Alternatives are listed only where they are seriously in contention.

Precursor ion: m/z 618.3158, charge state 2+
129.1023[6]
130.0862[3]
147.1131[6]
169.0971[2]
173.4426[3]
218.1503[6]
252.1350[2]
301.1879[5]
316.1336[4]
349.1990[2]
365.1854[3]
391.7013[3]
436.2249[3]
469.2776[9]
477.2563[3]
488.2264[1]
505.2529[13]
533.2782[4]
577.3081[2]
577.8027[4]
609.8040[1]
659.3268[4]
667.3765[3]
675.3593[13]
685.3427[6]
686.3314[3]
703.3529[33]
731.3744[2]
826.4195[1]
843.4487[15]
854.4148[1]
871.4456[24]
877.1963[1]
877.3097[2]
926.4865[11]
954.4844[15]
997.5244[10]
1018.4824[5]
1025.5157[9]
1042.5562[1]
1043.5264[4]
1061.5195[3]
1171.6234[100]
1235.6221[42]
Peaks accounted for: y1 +K at 147.1131 | y2 +A at 218.1503 | y3 +M(ox) at 365.1854 | y4 +A at 436.2249 | y5 +P at 533.2782 | y7 +PT at 731.3744 | b4 at 505.2529 | b6 +PT at 703.3529 | b8 +PA at 871.4456 | b9 +M(ox) at 1018.4824 | y1-H2O at 129.1023 | y1-NH3 at 130.0862 | y3-CH4SO at 301.1879 | y5-CH4SO at 469.2776 | y7-CH4SO at 667.3765 | y10-H2O at 1061.5195 | b4-NH3 at 488.2264 | b6-H2O at 685.3427 | b6-NH3 at 686.3314 | b7-H2O++ at 391.7013 | b8-NH3 at 854.4148 | b9-CH4SO at 954.4844 | b10-CH4SO at 1025.5157 | a3 at 349.1990 | a4 at 477.2563 | a6 at 675.3593 | a8 at 843.4487 | parent-NH3++ at 609.8040 | parent at 1235.6221 | internal-PAM(ox) at 316.1336
Assignment: RGYQPTPAM(ox)AK [0.99]
Calculated mass: 1234.6128 Da; Cleavages seen: 6 of 10; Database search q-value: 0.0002; Source protein: Epidermal growth factor receptor kinase substrate 8-like protein 2 (EPS8L2, Q9H6S3); Protein positions: 485-495; Measured neutral mass: 1234.617 Da

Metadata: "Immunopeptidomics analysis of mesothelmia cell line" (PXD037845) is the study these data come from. Source organism: Homo sapiens. HLA class I immunopeptidome of a patient-derived epithelioid mesothelioma cell line, explored to find candidate tumor antigens (cancer testis antigens, endogenous retrovirus-derived and modified peptides) for vaccines. HLA-I peptides were immunoprecipitated from one cell line and fractionated into 10 pooled RP-HPLC fractions, each analysed by LC-MS/MS. Cryomilled cells lysed in IGEPAL buffer; HLA-I complexes captured with W6/32 antibody, eluted with 10% acetic acid, RP-HPLC fractionated into 48 fractions concatenated to 10; nanoLC C18 Orbitrap Fusion DDA, HCD, no enzyme. No protease was added before measurement. For these measurements the instrument was Orbitrap Fusion.